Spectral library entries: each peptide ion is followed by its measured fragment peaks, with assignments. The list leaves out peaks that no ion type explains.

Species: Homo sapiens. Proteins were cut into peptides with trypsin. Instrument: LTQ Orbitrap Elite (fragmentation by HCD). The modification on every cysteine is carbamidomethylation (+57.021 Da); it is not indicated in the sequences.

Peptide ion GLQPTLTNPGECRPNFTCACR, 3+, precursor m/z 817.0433
1075.987:100.0 (y(18)^2)
812.841:40.3 (y(13)^2)
143.118:30.5 (a(2))
920.386:29.3 (y(15)^2)
1027.452:19.5 (y(17)^2)
171.113:16.7 (b(2))
869.863:15.4 (y(14)^2)
976.933:12.2 (y(16)^2)
1067.471:10.5 (y(18)-17^2)
299.172:7.8 (b(3))
671.283:7.6 (y(10)^2)
1025.426:5.7 (y(8))
1131.495:5.7 (y(19)-17^2)
199.107:5.0 (int(PT))
1066.977:5.0 (y(18)-18^2)
764.313:4.6 (y(12)^2)
804.833:4.0 (y(13)-17^2 M+1)
175.119:3.7 (y(1))
804.335:3.4 (y(13)-17^2)
717.657:3.2 (y(18)^3)
181.097:3.0 (int(PT-18))
1607.657:2.7 (y(13)-17)
215.139:2.3 (int(TL))
Conf.: 0.99

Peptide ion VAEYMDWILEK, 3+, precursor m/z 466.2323
159.091:100.0 (immonium W)
389.238:84.6 (y(3))
136.075:62.7 (immonium Y)
171.113:56.1 (b(2))
147.112:55.8 (y(1))
502.320:49.7 (y(4))
300.154:48.6 (b(3))
276.155:39.7 (y(2))
258.145:34.9 (y(2)-18)
143.118:31.8 (a(2))
803.436:30.2 (y(6))
130.086:29.0 (y(1)-17)
688.392:23.1 (y(5))
Conf.: 0.99

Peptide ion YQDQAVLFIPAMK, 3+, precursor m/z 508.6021
446.242:100.0 (y(4))
120.080:44.3 (immonium F)
606.251:24.5 (b(5))
706.399:22.6 (y(6))
169.097:22.0 (int(PA))
278.153:19.7 (y(2))
136.075:19.0 (immonium Y)
559.328:18.3 (y(5))
819.478:17.6 (y(7))
233.165:15.5 (int(LF-28))
535.213:14.9 (b(4))
315.129:13.4 (int(DQA))
300.137:13.3 (int(PAM))
292.129:12.7 (b(2))
244.092:10.7 (int(QD))
261.160:9.9 (int(LF))
705.320:9.4 (b(6))
407.156:8.8 (b(3))
349.190:8.1 (y(3))
147.112:7.9 (y(1))
129.102:6.6 (y(1)-18)
443.187:6.2 (int(QDQA))
141.102:6.1 (int(PA-28))
589.225:5.9 (b(5)-17)
588.238:4.7 (b(5)-18)
372.150:4.6 (int(QDQ))
578.254:4.5 (a(5))
414.198:4.0 (int(DQAV))
223.624:3.9 (y(4)^2)
518.187:3.4 (b(4)-17)
Conf.: 0.99